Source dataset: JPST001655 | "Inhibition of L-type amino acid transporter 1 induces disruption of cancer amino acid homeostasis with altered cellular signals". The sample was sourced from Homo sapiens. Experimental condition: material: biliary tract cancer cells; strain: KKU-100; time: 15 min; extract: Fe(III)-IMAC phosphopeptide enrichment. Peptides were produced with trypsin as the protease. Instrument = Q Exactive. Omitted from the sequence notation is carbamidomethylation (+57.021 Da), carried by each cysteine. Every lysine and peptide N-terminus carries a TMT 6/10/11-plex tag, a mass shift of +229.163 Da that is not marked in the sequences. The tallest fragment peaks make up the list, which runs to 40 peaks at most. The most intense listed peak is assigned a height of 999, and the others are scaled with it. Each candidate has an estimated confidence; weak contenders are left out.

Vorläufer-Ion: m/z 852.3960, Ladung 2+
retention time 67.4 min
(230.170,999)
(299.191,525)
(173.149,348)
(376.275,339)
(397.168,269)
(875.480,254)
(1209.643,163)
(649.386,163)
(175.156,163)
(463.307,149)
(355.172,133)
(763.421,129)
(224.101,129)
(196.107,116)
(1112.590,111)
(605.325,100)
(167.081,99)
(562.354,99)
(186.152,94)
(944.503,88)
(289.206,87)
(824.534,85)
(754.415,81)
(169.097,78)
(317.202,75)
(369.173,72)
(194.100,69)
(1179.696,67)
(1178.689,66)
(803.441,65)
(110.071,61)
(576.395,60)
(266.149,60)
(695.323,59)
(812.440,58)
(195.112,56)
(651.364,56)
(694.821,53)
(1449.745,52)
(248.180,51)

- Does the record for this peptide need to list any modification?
  Yes, specifically phosphorylation on S1 and phosphorylation on S5.

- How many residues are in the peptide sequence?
  The peptide is 10 residues long.

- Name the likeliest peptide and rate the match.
  * S[Phospho]PPAS[Phospho]PESWK [firm, 99%]

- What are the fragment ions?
  376.275 y(1) +K
562.354 y(2) +W
649.386 y(3) +S
875.480 y(5) +PE
397.168 b(1) +S[Phospho]
944.503 y(6)-H3PO4
1112.590 y(8)-H3PO4
1209.643 y(9)-H3PO4
605.325 y(9)-H3PO4++
369.173 a(1)
266.149 int(PPA)
230.170 whole tag

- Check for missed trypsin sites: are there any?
  None present.

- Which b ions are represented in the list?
  b1.

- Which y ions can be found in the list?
  y1, y2, y3 and y5.